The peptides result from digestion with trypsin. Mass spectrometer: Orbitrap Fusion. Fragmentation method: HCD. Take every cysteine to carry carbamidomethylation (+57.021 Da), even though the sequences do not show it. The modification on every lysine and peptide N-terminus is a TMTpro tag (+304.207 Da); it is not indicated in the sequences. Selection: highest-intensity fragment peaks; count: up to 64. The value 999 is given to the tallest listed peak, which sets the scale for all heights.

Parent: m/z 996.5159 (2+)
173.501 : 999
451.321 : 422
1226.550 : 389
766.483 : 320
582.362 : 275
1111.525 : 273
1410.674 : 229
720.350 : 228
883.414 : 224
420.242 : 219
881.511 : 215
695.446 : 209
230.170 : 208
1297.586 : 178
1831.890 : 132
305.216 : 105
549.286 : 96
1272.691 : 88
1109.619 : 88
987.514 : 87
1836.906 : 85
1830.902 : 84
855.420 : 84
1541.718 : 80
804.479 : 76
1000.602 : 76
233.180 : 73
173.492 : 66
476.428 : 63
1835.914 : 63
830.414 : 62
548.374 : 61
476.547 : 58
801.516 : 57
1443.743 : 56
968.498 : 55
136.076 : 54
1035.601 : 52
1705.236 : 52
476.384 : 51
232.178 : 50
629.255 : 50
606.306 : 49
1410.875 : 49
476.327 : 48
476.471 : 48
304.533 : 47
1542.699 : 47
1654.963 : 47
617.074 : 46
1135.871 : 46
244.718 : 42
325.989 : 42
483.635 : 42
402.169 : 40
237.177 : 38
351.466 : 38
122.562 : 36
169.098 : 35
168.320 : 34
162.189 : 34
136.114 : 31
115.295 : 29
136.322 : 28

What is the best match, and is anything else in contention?
1. DEGNYLDDALMK, 0.99

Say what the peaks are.
y1 (451.321), b8 (1226.550), y4 (766.483), y2 (582.362), b7 (1111.525), b10 (1410.674), b4 (720.350), b5 (883.414), b1 (420.242), y5 (881.511), y3 (695.446), b9 (1297.586), whole tag (305.216), b2 (549.286), y8 (1272.691), y7 (1109.619), parent-18^2 (987.514), a5 (855.420), b11 (1541.718), y10 (1443.743), immonium Y (136.076), b3 (606.306)